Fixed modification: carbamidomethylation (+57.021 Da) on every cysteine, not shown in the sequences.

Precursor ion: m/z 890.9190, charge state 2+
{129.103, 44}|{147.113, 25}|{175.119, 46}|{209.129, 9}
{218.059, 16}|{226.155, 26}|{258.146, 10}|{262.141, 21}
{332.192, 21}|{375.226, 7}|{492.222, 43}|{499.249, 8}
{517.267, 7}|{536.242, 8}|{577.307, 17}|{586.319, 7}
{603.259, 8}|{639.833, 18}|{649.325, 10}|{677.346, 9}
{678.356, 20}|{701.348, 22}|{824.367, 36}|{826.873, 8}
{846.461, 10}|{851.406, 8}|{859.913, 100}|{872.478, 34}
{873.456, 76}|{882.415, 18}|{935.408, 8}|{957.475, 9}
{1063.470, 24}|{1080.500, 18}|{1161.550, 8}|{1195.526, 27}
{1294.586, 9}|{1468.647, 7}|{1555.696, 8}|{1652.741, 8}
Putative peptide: KPSSSVDQQGFQCGQK
Estimated confidence: 99%
Runners-up: none found
Mods: only the fixed ones; Formula: C73H117N23O27S; Calculated mass: 1779.8210 Da; Precursor mass error: +1.4 ppm; Cleavages seen: 11 of 15; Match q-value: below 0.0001; Species: Mus musculus; Order not shown by the fragments: G10-F11, G14-Q15
Annotation: y1 at 147.113 | y3 at 332.192 | y4 at 492.222 | y7 at 824.367 | y9 at 1080.500 | y10 at 1195.526 | y11 at 1294.586 | y13 at 1468.647 | y14 at 1555.696 | y15 at 1652.741 | y15 2+ at 826.873 | b2 at 226.155 | b6 at 586.319 | b7 at 701.348 | b9 at 957.475 | b11 at 1161.550 | y1-H2O at 129.103 | y2-NH3 at 258.146 | y5-NH3 at 603.259 | y8-NH3 at 935.408 | y9-NH3 at 1063.470 | b2-NH3 at 209.129 | precursor-NH3 2+ at 882.415 | int CG at 218.059

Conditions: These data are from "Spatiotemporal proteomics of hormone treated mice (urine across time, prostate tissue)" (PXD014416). organism=Mus musculus. Sample details: material: prostate; treatment: untreated; time: 8 weeks. Digest: trypsin. Fragment spectra were generated by HCD and measured on Q Exactive.